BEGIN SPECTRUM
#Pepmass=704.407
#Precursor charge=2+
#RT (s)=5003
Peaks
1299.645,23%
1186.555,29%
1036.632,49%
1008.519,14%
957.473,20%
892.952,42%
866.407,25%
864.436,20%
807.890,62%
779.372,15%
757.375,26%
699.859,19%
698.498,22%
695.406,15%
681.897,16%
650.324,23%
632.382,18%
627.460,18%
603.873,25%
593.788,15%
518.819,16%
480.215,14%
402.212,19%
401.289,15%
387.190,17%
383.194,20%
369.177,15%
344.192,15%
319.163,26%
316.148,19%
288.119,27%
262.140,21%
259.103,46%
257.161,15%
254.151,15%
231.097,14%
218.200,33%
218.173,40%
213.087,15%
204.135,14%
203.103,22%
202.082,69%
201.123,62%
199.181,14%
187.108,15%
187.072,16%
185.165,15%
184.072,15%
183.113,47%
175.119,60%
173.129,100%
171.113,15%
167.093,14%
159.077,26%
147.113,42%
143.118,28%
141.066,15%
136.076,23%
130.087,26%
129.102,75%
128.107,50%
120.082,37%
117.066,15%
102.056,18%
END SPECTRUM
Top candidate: [Carbamidomethyl]-SGGLGGSHALLLLR - probable
Modified residues: carbamidomethylation on the N-terminus
Molecular formula: C61H106N20O18
Calculated monoisotopic mass: 1406.7994 Da
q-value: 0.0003
Protein: Leucine-rich PPR motif-containing protein, mitochondrial (LRPPRC, P42704)
Position in protein: 115-128
Stretches of unproven order: G5-H8
Assignments: 175.12 y1; 401.29 y3; 627.46 y5; 698.50 y6; 1036.63 y10; 518.82 y10++; 603.87 y12++; 632.38 y13++; 202.08 b2; 259.10 b3; 184.07 b2-H2O; 117.07 a1; 695.41 parent-H2O++

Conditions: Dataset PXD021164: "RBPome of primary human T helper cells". Species: Homo sapiens. The study maps RNA-binding proteins (the RBPome) of primary T helper cells by UV crosslinking followed by oligo-dT RNA interactome capture and orthogonal organic phase separation. This human RNA interactome capture subset compares UV-crosslinked with non-crosslinked CD4+ T cell blasts cultured under TH0 conditions from separate donors, plus one induced regulatory T cell sample. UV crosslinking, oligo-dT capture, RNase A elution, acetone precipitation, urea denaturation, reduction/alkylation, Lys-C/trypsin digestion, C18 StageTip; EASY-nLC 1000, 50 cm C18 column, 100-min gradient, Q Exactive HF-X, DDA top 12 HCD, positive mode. Sample conditions: material: CD4+ T helper cells (TH0 culture); treatment: UV crosslinking; extract: oligo-dT RNA interactome capture eluate, RNase treated. The digestion used trypsin. How were the ions fragmented? By HCD.